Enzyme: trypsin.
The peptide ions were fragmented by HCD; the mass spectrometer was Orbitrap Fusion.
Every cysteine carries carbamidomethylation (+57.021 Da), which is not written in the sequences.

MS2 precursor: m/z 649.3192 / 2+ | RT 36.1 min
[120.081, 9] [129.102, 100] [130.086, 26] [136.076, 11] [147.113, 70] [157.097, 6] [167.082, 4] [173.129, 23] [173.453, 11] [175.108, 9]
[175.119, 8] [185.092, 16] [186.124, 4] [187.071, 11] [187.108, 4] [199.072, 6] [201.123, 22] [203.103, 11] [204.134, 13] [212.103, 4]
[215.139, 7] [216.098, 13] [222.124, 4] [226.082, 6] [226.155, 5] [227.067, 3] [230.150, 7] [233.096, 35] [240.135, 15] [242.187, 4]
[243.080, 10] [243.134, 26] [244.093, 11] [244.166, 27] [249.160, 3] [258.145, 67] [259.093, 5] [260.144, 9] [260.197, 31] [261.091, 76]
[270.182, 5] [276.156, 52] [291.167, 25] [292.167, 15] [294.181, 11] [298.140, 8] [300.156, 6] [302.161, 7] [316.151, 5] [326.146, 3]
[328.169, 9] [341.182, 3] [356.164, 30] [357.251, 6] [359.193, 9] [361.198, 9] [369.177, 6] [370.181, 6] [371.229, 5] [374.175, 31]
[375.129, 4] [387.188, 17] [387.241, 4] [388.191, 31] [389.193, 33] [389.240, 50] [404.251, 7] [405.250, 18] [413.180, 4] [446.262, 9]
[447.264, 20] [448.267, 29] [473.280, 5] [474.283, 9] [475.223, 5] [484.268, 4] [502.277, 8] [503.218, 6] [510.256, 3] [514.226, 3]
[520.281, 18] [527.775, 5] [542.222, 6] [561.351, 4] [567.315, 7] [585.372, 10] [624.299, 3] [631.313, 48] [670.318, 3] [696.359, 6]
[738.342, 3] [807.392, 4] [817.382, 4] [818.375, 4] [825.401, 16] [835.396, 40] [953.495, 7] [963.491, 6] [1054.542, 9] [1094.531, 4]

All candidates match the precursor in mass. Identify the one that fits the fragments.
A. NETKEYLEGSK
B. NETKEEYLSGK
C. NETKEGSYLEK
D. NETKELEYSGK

Choose B, NETKEEYLSGK. How many b and y ions match? 8 for A, 11 for B, 9 for C and 9 for D.

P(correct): 0.99
Assigned peaks: y1-H2O = 129.102, y1-NH3 = 130.086, Imm-Y = 136.076, y1 = 147.113, y2-H2O = 186.124, y2-NH3 = 187.108, y2 = 204.134, a2 = 216.098, b2-H2O = 226.082, b2-NH3 = 227.067, b2 = 244.093, y3 = 291.167, y4 = 404.251, y9++ = 527.775, y5 = 567.315, y6 = 696.359, y7-H2O = 807.392, y7 = 825.401, y8 = 953.495, y9 = 1054.542